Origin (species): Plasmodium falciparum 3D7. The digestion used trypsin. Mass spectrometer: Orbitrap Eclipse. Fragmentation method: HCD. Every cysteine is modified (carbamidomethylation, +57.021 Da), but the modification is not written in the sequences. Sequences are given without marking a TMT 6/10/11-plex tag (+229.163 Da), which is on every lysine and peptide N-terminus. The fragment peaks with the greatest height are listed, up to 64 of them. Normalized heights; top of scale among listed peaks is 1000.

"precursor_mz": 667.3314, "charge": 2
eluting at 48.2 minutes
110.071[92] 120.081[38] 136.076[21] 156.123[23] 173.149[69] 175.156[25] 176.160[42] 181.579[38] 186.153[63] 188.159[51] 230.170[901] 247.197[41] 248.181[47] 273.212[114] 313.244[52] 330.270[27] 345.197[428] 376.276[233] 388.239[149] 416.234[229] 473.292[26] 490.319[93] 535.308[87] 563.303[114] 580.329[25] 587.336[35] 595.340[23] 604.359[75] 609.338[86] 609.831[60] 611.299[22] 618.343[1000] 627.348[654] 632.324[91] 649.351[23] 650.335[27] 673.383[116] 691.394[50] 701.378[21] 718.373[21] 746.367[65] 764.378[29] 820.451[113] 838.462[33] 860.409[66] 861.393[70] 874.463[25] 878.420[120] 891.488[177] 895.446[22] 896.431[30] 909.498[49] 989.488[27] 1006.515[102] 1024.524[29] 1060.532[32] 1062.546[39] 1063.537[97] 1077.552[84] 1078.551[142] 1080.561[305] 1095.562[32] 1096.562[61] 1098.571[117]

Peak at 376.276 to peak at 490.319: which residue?
Observed 114.043, residue mass 114.043, matched to asparagine (N).

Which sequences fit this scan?
DAFS[Phospho]NNK
Conf.: confident

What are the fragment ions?
376.28  y1
490.32  y2
604.36  y3
345.20  b1
416.23  b2
563.30  b3
473.29  y2-NH3
587.34  y3-NH3
673.38  y4-H3PO4
820.45  y5-H3PO4
891.49  y6-H3PO4
632.32  b4-H3PO4
746.37  b5-H3PO4
860.41  b6-H3PO4
388.24  a2
535.31  a3
618.34  parent-H3PO4^2+
120.08  imm F
230.17  tag ion

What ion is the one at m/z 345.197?
At m/z 345.197: b1, corresponding to the first residue (D), charge 1+.

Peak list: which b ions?
b1, b2 and b3.

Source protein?
Uncharacterized protein (PF3D7_0704300, A0A143ZVW7), residues 1317 to 1323.